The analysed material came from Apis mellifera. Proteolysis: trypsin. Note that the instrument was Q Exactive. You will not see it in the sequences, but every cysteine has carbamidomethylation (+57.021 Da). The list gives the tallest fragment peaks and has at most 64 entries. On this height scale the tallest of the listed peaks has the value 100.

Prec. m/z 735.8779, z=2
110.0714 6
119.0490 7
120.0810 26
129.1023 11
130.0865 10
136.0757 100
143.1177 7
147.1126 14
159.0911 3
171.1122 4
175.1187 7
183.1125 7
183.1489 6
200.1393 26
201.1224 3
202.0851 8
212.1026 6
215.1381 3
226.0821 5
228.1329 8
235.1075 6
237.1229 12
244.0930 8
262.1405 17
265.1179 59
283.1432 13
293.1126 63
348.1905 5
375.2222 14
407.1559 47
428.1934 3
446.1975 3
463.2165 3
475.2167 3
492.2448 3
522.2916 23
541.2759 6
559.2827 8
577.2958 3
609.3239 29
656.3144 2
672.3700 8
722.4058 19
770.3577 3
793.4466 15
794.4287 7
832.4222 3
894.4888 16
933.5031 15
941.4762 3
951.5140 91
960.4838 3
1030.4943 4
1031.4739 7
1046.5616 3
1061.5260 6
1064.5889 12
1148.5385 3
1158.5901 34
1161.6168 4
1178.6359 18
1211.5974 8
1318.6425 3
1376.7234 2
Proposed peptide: YENIGTALSFLDK - 99%
Modified residues: none
Formula: C67H103N15O22
Precursor mass error: +0.7 ppm
Bond coverage: 11 of 12
Protein match: Glutathione S-transferase D1 isoform X1 (409490, A0A7M7GUY7)
Species: Apis mellifera
Order not shown by the fragments: Y1-E2
Explained peaks:
120.08 Imm-F
129.10 y1-H2O
130.09 y1-NH3
136.08 Imm-Y
143.12 int(IG-CO)
147.11 y1
171.11 int(IG)
183.11 int(LS-H2O)
200.14 int(NI-CO)
201.12 int(LS)
226.08 int(EN-H2O)
228.13 int(NI)
235.11 int(SF)
244.09 int(EN)
262.14 y2
265.12 a2
293.11 b2
348.19 int(LSF)
375.22 y3
407.16 b3
463.22 int(SFLD)
522.29 y4
609.32 y5
722.41 y6
793.45 y7
894.49 y8
933.50 y9-H2O
951.51 y9
1064.59 y10
1161.62 y11-NH3
1178.64 y11